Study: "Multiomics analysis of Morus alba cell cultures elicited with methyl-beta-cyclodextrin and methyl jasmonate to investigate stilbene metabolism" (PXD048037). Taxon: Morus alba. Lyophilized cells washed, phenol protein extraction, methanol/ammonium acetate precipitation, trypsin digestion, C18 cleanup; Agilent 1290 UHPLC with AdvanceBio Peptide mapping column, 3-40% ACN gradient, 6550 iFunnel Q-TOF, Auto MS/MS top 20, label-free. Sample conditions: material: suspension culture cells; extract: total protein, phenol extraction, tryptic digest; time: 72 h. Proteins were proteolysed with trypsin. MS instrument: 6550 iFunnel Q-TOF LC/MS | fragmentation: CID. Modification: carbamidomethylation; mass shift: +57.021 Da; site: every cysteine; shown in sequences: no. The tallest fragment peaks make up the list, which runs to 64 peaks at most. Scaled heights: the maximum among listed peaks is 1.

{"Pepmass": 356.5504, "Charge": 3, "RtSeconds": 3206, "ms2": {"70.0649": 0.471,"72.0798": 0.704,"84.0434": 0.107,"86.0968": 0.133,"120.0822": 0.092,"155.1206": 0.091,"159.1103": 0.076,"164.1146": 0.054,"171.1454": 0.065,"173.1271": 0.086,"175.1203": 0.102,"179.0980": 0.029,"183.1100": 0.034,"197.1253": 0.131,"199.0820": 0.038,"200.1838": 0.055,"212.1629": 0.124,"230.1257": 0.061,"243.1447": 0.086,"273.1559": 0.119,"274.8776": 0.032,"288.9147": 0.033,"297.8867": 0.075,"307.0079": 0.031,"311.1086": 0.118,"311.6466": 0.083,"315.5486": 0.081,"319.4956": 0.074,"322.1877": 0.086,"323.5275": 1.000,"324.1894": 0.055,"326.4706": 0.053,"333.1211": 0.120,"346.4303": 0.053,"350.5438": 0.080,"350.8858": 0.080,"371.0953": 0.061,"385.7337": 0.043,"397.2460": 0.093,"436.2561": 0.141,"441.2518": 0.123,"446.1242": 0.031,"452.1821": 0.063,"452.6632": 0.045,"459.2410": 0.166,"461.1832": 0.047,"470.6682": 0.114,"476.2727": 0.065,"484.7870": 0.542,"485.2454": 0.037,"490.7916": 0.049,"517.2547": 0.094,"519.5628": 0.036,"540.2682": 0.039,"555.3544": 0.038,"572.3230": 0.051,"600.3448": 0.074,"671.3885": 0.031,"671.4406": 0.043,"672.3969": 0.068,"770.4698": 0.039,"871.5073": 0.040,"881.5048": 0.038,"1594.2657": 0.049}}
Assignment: VPTVVLHFR 0.99
Modified residues: none
Calculated monoisotopic mass: 1066.6287 Da
Mass error: +0.6 ppm
Matched intensity: 58%
Backbone bonds with an ion: 8 of 8
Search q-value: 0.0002
Protein: Aspartic proteinase nepenthesin-1 (L484_017553, W9R017)
Observed mass: 1066.629 Da
Order not shown by the fragments: none
Ion assignments: 175.1203: y1; 322.1877: y2; 459.2410: y3; 230.1257: y3 2+; 572.3230: y4; 671.3885: y5; 770.4698: y6; 385.7337: y6 2+; 871.5073: y7; 436.2561: y7 2+; 484.7870: y8 2+; 323.5275: y8 3+; 197.1253: b2; 397.2460: b4; 476.2727: y8-NH3 2+; 350.5438: precursor-H2O 3+; 70.0649: imm(P); 72.0798: imm(V); 86.0968: imm(L/I); 120.0822: imm(F)